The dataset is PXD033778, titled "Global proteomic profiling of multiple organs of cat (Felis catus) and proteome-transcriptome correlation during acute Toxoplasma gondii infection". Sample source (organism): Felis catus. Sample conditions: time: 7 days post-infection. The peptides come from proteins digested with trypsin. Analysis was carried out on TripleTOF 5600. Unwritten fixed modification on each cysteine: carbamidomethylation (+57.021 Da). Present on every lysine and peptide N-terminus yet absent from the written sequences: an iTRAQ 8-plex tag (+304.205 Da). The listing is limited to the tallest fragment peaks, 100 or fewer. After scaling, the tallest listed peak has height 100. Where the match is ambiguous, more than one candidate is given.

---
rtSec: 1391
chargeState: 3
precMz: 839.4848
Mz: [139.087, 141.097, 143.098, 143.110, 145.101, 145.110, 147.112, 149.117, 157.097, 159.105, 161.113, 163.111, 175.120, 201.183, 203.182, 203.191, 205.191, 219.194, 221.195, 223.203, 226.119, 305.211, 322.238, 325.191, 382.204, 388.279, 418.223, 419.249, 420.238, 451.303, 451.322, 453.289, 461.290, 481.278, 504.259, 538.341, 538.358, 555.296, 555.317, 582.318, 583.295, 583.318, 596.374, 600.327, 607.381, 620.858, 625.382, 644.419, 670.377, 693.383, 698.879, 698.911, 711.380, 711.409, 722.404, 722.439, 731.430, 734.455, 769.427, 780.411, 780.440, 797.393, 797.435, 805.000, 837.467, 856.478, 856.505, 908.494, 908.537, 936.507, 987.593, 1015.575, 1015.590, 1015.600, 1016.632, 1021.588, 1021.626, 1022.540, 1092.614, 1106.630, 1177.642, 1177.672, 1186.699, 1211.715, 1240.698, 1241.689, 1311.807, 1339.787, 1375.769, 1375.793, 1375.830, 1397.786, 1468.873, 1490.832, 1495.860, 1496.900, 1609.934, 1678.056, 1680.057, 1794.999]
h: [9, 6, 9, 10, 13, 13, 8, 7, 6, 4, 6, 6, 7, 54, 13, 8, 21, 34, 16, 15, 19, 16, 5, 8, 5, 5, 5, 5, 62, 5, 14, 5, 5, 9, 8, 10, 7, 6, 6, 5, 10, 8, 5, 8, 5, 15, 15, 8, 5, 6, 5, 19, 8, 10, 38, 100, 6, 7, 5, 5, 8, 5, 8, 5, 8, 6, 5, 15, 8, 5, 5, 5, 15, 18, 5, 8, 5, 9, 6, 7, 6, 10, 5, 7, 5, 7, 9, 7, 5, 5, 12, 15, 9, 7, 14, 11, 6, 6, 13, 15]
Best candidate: DYKPQVGVIADPSSK (almost certain)
Elemental formula: C92[13C]21H186N27[15N]3O33
Backbone bonds with an ion: 13 of 14
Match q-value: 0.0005
Precursor neutral mass: 2515.433 Da
Residues whose order the peaks leave open: P4-Q5
Annotated peaks:
ion	m/z
tag ion	305.21
b1	420.24
y1	451.32
internal PQVGV	481.28
y2	538.36
a2	555.32
b2	583.30
y3-H2O	607.38
b5++	620.86
y3	625.38
b7++	698.91
y4	722.44
y5	837.47
y6	908.49
a3	987.59
b3	1015.60
y7	1021.59
y9	1177.67
b5	1240.70
b6	1339.79
b8	1495.86
b11	1795.00